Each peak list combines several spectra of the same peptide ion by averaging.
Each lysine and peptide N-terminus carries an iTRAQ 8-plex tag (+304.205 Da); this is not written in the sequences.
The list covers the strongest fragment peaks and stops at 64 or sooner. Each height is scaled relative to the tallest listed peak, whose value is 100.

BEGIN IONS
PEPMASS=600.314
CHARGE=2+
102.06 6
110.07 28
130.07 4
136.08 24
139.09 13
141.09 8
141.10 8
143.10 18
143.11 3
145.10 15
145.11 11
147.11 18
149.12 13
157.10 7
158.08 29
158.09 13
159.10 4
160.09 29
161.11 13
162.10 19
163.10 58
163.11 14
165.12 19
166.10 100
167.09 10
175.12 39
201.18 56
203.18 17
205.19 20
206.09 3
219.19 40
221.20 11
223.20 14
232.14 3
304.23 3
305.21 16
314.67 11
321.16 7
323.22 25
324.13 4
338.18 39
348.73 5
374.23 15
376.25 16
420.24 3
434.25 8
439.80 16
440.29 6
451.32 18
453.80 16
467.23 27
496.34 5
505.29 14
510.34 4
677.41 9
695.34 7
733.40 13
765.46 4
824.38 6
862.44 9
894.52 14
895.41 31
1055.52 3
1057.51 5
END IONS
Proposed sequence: AELDEYR
Confidence in the match: 99%
Modified residues: only the fixed ones
Formula: C45[13C]7H82N13[15N]O18
Calculated mass: 1198.6137 Da
Bonds covered: 5 of 6
Protein's organism: Escherichia coli
Order not shown by the fragments: L3-D4
Labelled peaks:
175.12,y1
338.18,y2
467.23,y3
695.34,y5
824.38,y6
376.25,b1
505.29,b2
733.40,b4
862.44,b5
158.09,y1-NH3
321.16,y2-NH3
102.06,imm. E
136.08,imm. Y
305.21,cleaved tag

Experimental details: Sample source (organism): Escherichia coli. Fragmentation: HCD.